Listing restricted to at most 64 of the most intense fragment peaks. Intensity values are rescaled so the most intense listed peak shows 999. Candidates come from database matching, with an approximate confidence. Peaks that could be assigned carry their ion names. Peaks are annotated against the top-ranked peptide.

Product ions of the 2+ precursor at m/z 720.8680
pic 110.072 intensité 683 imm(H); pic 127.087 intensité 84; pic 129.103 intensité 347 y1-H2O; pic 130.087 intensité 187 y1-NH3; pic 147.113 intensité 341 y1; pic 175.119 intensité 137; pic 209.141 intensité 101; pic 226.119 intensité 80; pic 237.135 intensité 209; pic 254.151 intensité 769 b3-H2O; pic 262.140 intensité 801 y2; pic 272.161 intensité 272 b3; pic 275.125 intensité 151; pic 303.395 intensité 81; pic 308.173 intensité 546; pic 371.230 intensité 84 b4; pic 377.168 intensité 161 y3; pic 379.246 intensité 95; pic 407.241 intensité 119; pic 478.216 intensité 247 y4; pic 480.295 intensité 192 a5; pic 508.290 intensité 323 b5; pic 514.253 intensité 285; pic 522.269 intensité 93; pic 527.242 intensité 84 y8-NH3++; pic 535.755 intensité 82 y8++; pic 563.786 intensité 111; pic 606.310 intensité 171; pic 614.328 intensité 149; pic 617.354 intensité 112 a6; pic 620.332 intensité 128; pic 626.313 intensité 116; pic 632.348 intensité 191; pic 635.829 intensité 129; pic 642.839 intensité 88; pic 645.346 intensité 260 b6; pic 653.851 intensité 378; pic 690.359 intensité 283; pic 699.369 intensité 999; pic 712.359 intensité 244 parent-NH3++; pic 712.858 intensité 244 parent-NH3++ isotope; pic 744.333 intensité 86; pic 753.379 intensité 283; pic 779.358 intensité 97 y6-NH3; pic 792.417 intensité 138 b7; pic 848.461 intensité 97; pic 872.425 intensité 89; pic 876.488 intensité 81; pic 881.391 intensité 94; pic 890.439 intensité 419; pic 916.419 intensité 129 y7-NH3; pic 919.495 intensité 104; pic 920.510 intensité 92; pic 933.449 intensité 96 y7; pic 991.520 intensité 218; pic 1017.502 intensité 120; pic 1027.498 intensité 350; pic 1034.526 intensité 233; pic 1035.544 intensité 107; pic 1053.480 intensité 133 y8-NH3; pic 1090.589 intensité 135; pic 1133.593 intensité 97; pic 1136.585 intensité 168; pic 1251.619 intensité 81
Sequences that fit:
#1 GTLVHHFK[+43.0058]TDDK (confidence 45%)
#2 [+43.0058]-GTLVHHFKTDDK (confidence 15%)
The doubt is over which residue is modified.

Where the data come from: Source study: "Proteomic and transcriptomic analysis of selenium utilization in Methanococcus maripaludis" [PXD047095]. Sample from Methanococcus maripaludis. Sample conditions: strain: JJ (DSM 2067); genome: CP026606; material: cells; medium: McSe medium. Protease used: trypsin. The fragmentation method was HCD, and the measurements were made on Q Exactive.